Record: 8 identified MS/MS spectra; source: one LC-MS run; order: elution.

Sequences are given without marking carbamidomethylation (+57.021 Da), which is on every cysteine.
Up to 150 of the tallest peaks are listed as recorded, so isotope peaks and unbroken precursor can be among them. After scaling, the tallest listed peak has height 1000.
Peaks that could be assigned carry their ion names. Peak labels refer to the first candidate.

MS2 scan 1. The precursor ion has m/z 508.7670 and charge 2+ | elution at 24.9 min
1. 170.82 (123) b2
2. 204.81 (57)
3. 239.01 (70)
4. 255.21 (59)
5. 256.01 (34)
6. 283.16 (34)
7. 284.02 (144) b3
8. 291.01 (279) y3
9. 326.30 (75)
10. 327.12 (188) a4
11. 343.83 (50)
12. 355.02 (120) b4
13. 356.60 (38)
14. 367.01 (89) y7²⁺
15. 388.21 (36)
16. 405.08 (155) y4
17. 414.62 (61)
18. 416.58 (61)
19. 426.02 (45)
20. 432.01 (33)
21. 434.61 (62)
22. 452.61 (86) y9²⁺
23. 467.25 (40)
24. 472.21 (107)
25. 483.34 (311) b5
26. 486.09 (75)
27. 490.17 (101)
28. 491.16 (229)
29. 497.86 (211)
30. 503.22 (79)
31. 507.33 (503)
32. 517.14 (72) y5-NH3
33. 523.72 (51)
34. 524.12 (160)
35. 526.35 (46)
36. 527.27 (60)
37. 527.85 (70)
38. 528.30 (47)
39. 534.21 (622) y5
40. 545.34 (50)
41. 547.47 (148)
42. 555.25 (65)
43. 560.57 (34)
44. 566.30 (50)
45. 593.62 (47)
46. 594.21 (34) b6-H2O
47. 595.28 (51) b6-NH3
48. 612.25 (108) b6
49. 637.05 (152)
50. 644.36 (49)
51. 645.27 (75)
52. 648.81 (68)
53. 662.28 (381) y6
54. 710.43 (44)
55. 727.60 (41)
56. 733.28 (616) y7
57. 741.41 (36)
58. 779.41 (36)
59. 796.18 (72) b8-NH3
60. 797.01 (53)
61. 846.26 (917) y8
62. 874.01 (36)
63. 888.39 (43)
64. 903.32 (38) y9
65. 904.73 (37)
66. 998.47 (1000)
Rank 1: LGIAQENSGK (99%)
Calculated monoisotopic mass: 1015.5298 Da
Bond coverage: 7 of 9
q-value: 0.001

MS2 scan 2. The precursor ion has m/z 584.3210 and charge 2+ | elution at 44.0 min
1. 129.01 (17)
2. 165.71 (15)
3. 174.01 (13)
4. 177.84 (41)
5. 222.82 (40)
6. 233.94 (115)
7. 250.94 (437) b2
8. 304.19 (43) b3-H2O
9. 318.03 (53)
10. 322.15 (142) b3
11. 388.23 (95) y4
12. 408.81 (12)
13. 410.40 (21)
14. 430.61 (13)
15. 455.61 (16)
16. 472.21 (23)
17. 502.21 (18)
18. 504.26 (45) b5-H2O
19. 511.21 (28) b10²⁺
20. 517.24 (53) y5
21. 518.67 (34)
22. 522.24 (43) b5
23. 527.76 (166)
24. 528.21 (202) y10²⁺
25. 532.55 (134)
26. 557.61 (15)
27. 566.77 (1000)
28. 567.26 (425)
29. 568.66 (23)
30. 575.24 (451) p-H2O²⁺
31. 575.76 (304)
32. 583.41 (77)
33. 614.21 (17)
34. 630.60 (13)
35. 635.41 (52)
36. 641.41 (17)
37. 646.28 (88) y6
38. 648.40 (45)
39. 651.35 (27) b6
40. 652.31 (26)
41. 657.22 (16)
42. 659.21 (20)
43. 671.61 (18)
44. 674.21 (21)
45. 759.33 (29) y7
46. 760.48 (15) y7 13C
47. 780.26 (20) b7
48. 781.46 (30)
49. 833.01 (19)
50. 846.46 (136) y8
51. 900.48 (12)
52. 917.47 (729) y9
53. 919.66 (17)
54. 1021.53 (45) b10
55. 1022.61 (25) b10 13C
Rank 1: LHASLEEAGIK (99%)
Calculated monoisotopic mass: 1166.6295 Da
Bond coverage: 8 of 10
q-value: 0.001

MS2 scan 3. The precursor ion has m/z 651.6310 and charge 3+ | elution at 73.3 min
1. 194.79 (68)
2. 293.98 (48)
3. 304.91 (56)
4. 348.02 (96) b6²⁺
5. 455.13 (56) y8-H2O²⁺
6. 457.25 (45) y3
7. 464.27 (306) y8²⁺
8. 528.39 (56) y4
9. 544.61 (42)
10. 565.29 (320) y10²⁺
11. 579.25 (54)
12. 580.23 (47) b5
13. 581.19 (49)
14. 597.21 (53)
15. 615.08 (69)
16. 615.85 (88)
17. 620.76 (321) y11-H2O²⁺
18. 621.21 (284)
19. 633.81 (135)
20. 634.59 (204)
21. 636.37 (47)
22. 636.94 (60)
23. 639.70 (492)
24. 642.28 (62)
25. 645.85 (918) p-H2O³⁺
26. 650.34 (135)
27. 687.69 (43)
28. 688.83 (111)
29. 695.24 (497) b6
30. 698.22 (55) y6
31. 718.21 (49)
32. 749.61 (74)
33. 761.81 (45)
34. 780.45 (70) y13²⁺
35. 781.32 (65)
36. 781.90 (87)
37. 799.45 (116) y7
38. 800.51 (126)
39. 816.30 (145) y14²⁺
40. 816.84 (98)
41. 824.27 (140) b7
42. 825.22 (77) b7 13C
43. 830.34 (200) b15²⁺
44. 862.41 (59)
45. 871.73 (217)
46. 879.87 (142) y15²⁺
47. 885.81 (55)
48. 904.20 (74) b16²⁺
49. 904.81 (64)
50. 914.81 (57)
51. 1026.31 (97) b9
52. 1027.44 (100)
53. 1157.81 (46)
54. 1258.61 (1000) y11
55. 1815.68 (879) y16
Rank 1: HGQAWDESDKTGLAYFK (99%)
Calculated monoisotopic mass: 1951.9064 Da
Bond coverage: 14 of 16
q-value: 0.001

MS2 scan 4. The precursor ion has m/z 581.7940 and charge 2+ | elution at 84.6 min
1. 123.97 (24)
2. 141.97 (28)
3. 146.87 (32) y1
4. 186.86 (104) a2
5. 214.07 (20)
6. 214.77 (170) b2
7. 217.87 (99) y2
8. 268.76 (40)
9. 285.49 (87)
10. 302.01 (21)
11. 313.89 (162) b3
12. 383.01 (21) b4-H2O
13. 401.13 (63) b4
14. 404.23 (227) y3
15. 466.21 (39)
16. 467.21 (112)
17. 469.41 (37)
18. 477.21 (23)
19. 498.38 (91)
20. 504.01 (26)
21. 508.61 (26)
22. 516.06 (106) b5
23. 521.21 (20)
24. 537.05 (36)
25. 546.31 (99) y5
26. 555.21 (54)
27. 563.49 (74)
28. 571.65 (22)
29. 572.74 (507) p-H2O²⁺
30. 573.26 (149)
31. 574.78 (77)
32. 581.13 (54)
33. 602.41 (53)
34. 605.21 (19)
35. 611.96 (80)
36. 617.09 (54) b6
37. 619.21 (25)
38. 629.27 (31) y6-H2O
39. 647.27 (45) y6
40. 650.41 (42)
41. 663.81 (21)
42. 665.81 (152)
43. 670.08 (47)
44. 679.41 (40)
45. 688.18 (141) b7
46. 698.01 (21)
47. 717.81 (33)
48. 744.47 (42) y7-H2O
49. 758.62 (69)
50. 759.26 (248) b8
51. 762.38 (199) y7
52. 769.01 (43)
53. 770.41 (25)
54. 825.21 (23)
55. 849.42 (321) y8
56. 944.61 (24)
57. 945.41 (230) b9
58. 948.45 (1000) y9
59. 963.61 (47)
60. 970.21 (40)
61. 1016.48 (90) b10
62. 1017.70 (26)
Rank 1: DVVSDTAAWAK (99%)
Calculated monoisotopic mass: 1161.5666 Da
Bond coverage: 9 of 10
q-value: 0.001

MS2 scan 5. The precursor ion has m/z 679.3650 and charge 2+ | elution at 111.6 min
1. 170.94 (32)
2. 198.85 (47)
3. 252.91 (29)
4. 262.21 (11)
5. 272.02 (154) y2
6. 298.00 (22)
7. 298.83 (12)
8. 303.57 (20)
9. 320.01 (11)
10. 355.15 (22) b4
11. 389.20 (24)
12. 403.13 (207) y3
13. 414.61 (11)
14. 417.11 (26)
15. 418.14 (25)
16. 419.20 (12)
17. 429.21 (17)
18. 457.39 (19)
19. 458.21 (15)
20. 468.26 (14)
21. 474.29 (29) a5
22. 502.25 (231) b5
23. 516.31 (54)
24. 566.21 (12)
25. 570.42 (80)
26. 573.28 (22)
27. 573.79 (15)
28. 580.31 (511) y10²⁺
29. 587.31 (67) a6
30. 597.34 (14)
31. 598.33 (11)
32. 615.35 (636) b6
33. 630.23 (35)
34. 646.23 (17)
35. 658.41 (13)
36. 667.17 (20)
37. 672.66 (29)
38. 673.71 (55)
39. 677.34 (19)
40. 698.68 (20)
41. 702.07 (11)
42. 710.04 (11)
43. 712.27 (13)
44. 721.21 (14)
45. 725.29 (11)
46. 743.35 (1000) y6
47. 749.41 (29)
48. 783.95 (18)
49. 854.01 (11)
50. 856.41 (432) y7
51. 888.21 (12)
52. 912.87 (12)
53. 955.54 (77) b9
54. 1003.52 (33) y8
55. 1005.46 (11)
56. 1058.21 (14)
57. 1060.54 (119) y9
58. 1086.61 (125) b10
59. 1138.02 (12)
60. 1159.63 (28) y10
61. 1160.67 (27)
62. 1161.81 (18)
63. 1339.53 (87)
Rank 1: VVVGFLPNEMPR (99%)
Calculated monoisotopic mass: 1356.7224 Da
Bond coverage: 7 of 11
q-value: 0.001

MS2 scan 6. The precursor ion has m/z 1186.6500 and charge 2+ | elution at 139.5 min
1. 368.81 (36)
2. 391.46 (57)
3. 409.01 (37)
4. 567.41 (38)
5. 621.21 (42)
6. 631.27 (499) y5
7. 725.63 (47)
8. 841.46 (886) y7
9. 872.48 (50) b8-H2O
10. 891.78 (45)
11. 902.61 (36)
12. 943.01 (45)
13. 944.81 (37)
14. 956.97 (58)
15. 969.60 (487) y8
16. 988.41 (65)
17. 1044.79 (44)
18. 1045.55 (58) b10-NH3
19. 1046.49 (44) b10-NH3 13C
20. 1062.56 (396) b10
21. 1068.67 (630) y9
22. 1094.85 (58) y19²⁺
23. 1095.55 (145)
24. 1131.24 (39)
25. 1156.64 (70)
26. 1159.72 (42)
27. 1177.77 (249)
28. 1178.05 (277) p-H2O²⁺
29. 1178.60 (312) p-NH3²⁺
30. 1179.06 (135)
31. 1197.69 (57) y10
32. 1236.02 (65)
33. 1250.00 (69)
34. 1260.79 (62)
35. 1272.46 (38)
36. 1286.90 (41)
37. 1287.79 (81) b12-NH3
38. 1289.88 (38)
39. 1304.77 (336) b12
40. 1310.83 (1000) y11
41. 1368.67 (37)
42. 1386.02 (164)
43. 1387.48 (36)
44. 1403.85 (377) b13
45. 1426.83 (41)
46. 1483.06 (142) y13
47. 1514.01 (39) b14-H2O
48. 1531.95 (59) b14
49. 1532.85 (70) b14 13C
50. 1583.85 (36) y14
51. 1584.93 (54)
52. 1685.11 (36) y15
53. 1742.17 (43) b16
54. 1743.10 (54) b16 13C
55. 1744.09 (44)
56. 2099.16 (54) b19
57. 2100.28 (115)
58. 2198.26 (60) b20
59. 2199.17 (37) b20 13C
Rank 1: IAYINLTTGDIEVKPIPMEVR (99%)
Calculated monoisotopic mass: 2371.2821 Da
Bond coverage: 12 of 20
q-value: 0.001

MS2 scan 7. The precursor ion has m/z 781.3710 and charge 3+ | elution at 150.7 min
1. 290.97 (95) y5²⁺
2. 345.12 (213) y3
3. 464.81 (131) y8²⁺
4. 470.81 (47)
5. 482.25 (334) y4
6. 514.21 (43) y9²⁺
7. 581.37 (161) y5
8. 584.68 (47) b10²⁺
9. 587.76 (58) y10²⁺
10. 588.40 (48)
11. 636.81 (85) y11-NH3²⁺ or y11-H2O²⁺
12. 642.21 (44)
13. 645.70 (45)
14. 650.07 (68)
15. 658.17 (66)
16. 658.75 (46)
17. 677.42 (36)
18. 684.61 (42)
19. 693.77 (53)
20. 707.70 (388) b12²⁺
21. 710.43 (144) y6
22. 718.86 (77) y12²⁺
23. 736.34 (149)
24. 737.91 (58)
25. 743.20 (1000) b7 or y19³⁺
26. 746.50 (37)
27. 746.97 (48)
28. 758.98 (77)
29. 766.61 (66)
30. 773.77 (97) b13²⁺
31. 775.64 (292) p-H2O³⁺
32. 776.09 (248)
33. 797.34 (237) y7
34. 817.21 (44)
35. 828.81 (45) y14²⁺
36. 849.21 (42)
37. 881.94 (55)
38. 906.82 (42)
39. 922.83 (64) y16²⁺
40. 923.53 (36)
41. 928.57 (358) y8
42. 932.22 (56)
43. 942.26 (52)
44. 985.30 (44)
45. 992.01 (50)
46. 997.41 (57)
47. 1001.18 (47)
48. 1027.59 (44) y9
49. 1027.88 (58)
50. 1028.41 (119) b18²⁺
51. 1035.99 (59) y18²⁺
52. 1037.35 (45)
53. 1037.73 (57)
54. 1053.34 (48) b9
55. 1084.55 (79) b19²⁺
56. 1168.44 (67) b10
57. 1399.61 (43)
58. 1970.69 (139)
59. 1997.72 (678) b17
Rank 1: DRPEGMGYFDFVMSEVHGLR (99%)
Calculated monoisotopic mass: 2341.0620 Da
Bond coverage: 15 of 19
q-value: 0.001

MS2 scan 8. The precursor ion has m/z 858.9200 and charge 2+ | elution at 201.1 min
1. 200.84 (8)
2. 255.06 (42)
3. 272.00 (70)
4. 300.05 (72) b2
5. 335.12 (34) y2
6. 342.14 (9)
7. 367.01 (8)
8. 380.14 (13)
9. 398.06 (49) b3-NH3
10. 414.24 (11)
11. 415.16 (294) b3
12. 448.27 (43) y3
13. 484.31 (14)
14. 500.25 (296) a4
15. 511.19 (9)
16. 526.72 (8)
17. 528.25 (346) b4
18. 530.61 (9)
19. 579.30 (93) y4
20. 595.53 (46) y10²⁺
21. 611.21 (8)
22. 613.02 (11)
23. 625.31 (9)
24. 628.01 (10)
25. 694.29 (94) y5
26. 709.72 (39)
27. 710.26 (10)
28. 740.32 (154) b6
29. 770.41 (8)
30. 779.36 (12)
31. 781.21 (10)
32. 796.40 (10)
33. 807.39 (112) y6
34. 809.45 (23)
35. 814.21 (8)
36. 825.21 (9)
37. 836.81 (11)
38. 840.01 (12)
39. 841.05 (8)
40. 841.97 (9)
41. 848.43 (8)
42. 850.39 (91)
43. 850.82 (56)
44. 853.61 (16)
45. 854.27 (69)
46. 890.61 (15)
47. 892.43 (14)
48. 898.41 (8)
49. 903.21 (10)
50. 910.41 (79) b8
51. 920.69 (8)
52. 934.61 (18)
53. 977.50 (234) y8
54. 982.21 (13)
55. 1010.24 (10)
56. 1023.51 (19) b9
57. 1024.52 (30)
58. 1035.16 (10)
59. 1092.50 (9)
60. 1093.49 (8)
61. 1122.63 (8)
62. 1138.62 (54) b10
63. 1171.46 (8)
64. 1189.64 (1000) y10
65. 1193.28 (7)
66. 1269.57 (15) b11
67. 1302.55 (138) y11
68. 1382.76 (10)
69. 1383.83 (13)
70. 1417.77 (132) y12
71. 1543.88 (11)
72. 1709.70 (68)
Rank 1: WIDIPDGILDMLCR (99%)
Calculated monoisotopic mass: 1715.8375 Da
Bond coverage: 9 of 13
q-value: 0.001

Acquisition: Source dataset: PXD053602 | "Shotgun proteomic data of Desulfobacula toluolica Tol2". Sampled organism(s): Desulfobacula toluolica Tol2. The study compares proteomes of the sulfate-reducing bacterium Desulfobacula toluolica Tol2 grown on different organic substrates, as part of a comparative proteogenomic analysis of six Desulfobacteraceae members. Soluble proteins were analysed by gel-free shotgun proteomics for each substrate condition. Cell pellets lysed in urea/thiourea buffer, reduced, alkylated, trypsin digested in solution; 1 µg peptides separated by nanoLC (25 cm C18, 240-min gradient) and analysed on an amaZon speed ETD ion trap, positive mode, top-20 MS/MS. Sample details: strain: Tol2; material: cells. enzyme=trypsin. MS instrument: Bruker Daltonics amaZon series. Fragment masses are of low resolution, good to about 0.5 m/z.